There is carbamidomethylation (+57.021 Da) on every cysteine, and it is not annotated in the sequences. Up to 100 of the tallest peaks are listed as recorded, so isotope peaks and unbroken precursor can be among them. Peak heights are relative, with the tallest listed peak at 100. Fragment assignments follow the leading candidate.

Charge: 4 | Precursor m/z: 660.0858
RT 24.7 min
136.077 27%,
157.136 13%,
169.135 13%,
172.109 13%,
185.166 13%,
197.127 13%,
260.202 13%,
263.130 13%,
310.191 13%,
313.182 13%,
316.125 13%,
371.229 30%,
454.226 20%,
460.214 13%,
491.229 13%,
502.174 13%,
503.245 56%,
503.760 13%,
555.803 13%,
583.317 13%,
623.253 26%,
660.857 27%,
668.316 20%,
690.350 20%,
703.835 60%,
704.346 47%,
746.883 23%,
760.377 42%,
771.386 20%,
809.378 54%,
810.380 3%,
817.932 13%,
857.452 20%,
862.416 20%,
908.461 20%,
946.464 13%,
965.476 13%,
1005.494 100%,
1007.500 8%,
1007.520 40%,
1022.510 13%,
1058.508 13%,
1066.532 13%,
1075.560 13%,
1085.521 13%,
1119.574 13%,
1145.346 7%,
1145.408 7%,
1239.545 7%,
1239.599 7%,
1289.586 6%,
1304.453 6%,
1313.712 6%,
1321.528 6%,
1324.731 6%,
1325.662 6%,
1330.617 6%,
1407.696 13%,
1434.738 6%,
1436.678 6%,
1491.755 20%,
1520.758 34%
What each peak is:
m/z 809.38: y7
m/z 1005.49: y9
m/z 503.25: y9(2+)
m/z 371.23: b3
m/z 1066.53: b9
m/z 668.32: b12(2+)
m/z 703.84: b13(2+)
m/z 760.38: b14(2+)
m/z 454.23: internal PGDAI
m/z 810.38: y7 13C
Candidates:
1. IKEWVDAHSPGDAIIPVSVSMEEK, 0.90
PTMs: none
Error: -0.6 ppm
Bonds covered: 7 of 23
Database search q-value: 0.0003
Neutral mass: 2636.314 Da
Order not fixed by the main ion series: I1-E3, W4-S9, P10-D12, P16-V17, S18-K24

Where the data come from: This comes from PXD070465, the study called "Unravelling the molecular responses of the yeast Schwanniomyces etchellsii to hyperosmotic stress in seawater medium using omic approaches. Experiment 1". Experimental condition: organism: Schwanniomyces etchellsii; strain: CECT 11406; material: yeast cells. Digested with trypsin. Mass spectrometer used: TripleTOF 6600+.